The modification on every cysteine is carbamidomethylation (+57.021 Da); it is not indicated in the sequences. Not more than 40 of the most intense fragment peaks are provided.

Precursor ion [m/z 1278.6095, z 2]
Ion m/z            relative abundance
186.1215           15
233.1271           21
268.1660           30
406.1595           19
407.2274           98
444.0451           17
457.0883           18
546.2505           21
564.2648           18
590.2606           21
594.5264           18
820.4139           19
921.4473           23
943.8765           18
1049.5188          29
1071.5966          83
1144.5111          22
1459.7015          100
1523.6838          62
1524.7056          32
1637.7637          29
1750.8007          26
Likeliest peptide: YDATLIEINPM(ox)TEGATGQDIPYK
Match probability: 90%
Chemical formula: C112H174N26O40S
Theoretical neutral mass: 2555.2101 Da
Bonds covered: 8 of 22
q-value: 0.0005
Protein: LSC2 (MEDL_37674, A0A8S3T1M2)
Protein's organism: Mytilus edulis
Precursor neutral mass: 2555.204 Da
Residues whose order the peaks leave open: Y1-L5, I6-E7, P10-E13, G14-A15, G17-I20, P21-K23
Annotation: 407.2274: y3 +PYK, 820.4139: y7, 921.4473: y8 +T, 1049.5188: y10 +GA, 1523.6838: y14, 1637.7637: y15 +N, 1750.8007: y16 +I, 564.2648: b5, 1459.7015: y14-CH4SO, 546.2505: b5-H2O

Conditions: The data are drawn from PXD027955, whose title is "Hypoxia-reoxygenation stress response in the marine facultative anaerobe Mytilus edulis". Sample source (organism): Mytilus edulis. Sample details: material: digestive gland mitochondria; extract: phosphoprotein enrichment; treatment: normoxic control. Digestion protease: trypsin. Spectrometer: Q Exactive.